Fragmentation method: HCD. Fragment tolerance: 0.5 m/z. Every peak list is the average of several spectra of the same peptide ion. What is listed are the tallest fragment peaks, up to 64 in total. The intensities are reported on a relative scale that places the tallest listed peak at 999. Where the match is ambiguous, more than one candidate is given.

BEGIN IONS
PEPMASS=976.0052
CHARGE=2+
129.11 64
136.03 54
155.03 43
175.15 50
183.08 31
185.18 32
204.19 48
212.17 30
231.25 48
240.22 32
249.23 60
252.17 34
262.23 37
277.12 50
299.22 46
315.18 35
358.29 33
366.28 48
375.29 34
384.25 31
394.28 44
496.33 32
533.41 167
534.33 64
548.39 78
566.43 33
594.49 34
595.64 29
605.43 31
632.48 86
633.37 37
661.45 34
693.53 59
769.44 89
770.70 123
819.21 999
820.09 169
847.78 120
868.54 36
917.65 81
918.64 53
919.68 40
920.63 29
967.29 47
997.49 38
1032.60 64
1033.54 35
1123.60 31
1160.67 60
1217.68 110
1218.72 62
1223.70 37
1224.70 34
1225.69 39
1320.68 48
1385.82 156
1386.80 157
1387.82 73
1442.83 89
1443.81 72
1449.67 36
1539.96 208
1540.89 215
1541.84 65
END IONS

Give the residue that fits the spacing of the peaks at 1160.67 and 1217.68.
The separation is 57.01, consistent with glycine (G) at residue mass 57.02.

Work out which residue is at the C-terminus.
R, that is, arginine.

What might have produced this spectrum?
IGSGPPGPAGQDVWVGTLSR
P(correct): 99%

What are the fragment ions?
819.21 = y16++ | 1540.89 = y15 iso1 | 1539.96 = y15 | 533.41 = y5 | 1386.80 = y13 iso1 | 1385.82 = y13 | 770.70 = y15++ | 847.78 = y17++ | 1217.68 = y11 | 1442.83 = y14 | 632.48 = y6 | 917.65 = y8 | 548.39 = b7-H2O | 1443.81 = y14 iso1 | 1032.60 = y9 | 534.33 = y5 iso1 | 1218.72 = y11 iso1 | 1160.67 = y10 | 693.53 = y13++ | 918.64 = y8 iso1 | 175.15 = y1 | 394.28 = b5-H2O | 262.23 = y2 | 633.37 = y6 iso1 | 1033.54 = y9 iso1 | 315.18 = b4 | 375.29 = y3 | 566.43 = b7 | 358.29 = y3-NH3 | 240.22 = b3-H2O | 384.25 = a5